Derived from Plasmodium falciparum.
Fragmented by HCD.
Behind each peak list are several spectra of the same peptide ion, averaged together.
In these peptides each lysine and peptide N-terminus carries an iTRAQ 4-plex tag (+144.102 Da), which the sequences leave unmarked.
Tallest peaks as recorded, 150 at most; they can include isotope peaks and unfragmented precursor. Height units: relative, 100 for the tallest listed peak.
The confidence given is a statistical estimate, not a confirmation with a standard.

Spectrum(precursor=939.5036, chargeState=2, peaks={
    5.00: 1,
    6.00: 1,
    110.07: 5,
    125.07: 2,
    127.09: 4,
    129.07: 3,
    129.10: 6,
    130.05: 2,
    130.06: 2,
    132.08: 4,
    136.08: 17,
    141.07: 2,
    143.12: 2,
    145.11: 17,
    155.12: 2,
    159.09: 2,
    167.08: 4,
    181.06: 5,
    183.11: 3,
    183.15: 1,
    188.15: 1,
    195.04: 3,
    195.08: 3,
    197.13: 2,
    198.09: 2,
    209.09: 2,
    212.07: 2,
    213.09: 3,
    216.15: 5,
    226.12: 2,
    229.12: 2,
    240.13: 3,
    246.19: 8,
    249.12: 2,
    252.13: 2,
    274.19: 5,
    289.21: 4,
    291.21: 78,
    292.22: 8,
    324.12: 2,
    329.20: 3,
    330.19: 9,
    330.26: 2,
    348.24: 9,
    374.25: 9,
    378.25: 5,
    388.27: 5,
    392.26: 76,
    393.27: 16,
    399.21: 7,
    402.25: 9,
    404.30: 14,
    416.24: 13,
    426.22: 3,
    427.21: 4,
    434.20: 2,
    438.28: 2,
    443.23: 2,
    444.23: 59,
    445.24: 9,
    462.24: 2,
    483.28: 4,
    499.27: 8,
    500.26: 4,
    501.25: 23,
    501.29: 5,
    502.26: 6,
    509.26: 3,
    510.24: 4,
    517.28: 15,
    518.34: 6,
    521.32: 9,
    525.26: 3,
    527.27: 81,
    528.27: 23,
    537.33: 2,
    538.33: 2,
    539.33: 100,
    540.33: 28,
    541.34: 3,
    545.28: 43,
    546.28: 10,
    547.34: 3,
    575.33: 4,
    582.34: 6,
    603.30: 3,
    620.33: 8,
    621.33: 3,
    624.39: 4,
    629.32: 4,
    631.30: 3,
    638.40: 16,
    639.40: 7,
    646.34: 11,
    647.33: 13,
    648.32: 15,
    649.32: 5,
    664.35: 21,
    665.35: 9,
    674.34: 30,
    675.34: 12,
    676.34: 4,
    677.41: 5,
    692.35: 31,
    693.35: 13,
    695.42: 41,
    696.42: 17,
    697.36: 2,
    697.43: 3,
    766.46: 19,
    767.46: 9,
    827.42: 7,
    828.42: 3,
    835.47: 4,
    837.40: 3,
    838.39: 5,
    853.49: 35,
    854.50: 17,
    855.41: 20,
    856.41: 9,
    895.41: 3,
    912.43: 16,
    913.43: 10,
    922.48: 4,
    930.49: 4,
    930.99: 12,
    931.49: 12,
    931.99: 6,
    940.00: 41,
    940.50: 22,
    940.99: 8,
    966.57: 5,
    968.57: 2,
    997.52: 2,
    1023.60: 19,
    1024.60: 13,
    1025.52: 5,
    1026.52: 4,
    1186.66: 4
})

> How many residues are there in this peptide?
Its length is 15 residues.

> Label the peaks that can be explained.
y3 539.33; b4-H2O 527.27; y1 291.21; y2 392.26; b3 444.23; b4 545.28; y5 695.42; y7 853.49; b5 692.35; b5-H2O 674.34; y3 iso1 540.33; b4-H2O iso1 528.27; a5 664.35; b6 855.41; y9 1023.60; y6 766.46; y5 iso1 696.42; y7 iso1 854.50; cleaved tag 145.11; imm Y 136.08; y2 iso1 393.27; b7 912.43; y4 638.40; a4 517.28; y9 iso1 1024.60; a3 416.24; b5 iso1 693.35; b5-H2O iso1 675.34; precursor-NH3++ iso1 931.49; precursor-NH3++ 930.99; b4 iso1 546.28; b7 iso1 913.43; y6 iso1 767.46; b3 iso1 445.24; b6 iso1 856.41; a5 iso1 665.35; y2-H2O 374.25; b2 330.19; y3-H2O 521.32; y1 iso1 292.22; a6 827.42; y4 iso1 639.40; precursor-NH3++ iso2 931.99; b8 1025.52; y8 966.57; b1 216.15; y1-NH3 274.19; b6-NH3 838.39; y5-H2O 677.41; b8 iso1 1026.52; y10 1186.66; b5-H2O iso2 676.34; b3-NH3 427.21; y7-H2O 835.47; precursor-H2O++ 930.49; y3 iso2 541.34; a6 iso1 828.42; b7-NH3 895.41; b6-H2O 837.40; b3-H2O 426.22; y5 iso2 697.43; int. AG 129.07; a8 997.52; int. TF 249.12

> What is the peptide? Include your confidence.
ANNTFYGLSAGVFTK, probability 0.99